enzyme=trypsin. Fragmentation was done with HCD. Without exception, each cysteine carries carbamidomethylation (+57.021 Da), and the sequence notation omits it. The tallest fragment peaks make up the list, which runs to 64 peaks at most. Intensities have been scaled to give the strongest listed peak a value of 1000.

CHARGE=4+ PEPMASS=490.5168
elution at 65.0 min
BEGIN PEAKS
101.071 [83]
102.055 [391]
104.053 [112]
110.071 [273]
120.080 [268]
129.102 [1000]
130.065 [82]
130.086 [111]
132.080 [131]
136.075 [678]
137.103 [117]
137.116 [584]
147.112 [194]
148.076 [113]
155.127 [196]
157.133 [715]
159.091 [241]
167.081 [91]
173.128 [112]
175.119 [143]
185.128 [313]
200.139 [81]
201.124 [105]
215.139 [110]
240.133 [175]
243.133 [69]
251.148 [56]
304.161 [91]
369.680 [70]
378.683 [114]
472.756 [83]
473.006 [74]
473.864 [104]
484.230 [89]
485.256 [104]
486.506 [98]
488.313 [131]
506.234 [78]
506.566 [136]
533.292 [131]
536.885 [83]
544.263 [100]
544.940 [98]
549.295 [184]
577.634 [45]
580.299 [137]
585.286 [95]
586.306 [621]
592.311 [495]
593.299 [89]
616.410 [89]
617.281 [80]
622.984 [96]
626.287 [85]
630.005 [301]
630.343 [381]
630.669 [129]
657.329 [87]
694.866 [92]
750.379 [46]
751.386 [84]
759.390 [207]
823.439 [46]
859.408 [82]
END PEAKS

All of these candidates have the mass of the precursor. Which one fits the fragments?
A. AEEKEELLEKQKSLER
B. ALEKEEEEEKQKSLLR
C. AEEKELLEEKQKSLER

It's B: ALEKEEEEEKQKSLLR.

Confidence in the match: 99%
Assignments:
immonium Q 101.071
immonium E 102.055
a2 157.133
y1 175.119
b2 185.128
y15⁴⁺ 472.756
y15⁴⁺ M+1 473.006
y4 488.313
y13³⁺ 549.295
y14³⁺ 592.311
y5 616.410
y15³⁺ 630.005
y10²⁺ 630.343
y11²⁺ 694.866
y12-H2O²⁺ 750.379
y12²⁺ 759.390
y13²⁺ 823.439